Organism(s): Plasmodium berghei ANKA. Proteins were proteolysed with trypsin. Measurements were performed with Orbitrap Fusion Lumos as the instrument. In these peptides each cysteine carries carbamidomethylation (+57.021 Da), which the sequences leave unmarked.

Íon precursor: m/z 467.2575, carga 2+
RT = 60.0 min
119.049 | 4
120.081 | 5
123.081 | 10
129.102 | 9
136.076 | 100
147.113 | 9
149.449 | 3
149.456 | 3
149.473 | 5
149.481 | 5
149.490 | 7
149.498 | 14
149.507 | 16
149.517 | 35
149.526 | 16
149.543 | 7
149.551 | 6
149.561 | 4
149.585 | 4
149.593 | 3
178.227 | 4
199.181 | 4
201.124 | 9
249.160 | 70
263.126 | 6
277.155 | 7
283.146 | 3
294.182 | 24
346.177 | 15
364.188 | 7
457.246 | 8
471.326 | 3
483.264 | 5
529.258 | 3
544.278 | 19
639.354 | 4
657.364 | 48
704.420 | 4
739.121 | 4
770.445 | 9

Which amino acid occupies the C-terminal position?
Lysine, written K.

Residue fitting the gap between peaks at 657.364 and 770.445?
Measured gap 113.081 versus residue mass 113.084: a match to leucine or isoleucine (L/I).

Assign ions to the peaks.
147.113  y1
294.182  y2
457.246  y3
544.278  y4
657.364  y5
770.445  y6
277.155  b2
129.102  y1-H2O
639.354  y5-H2O
249.160  a2
201.124  int. LS
346.177  int. LSY-H2O
364.188  int. LSY
120.081  immonium F
136.076  immonium Y

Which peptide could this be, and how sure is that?
  YILSYFK, probability 0.99

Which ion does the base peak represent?
At m/z 136.076: immonium Y, corresponding to the immonium ion of tyrosine.

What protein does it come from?
MORN repeat protein, putative (PBANKA_1405000, A0A509AQY3), residues 1148 to 1154 (shared; other genes: 1).

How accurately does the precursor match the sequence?
Theory gives m/z 467.2577; the error is then -0.3 ppm.

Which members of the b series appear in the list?
b2.